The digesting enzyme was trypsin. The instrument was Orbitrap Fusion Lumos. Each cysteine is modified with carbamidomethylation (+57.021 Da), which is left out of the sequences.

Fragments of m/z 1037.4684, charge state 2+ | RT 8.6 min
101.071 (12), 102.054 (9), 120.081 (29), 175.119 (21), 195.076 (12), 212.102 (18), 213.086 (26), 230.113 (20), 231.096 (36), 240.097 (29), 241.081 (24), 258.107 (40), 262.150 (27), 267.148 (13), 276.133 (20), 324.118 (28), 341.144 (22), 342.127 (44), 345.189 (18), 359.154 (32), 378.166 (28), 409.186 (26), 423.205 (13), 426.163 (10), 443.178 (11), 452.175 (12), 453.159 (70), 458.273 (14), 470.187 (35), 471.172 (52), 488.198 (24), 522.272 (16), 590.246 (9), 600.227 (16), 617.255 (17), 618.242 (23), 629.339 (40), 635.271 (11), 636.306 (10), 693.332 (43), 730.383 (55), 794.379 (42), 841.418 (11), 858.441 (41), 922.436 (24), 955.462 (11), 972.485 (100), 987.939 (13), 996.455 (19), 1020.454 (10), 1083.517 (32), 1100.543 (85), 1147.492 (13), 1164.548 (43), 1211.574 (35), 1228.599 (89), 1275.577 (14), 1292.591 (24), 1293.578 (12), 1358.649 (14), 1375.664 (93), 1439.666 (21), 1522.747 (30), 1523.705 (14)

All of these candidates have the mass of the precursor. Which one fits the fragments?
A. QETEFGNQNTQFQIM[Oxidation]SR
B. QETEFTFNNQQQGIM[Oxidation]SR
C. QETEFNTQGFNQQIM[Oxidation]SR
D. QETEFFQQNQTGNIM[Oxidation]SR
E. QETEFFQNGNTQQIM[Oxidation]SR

D, i.e. QETEFFQQNQTGNIM[Oxidation]SR.

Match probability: 0.99
Ions assigned:
972.49: y9-CH4SO
1375.66: y12-CH4SO
1228.60: y11-CH4SO
1100.54: y10-CH4SO
730.38: y7-CH4SO
471.17: b4-NH3
342.13: b3-NH3
693.33: y6
1164.55: y10
794.38: y7
858.44: y8-CH4SO
258.11: b2
231.10: internal ET
470.19: b4-H2O
359.15: b3
240.10: b2-H2O
120.08: immonium F
378.17: internal TEF
262.15: y2
409.19: y3
213.09: internal ET-H2O
922.44: y8
488.20: b4
1292.59: y11
241.08: b2-NH3
618.24: b5-NH3
341.14: b3-H2O
175.12: y1
1439.67: y12
230.11: a2
276.13: internal FQ
345.19: y3-CH4SO
617.26: b5-H2O
522.27: y4
1275.58: y11-NH3
458.27: y4-CH4SO
423.21: internal FFQ
101.07: a1
635.27: b5
1020.45: b8-H2O
636.31: y5
102.05: immonium E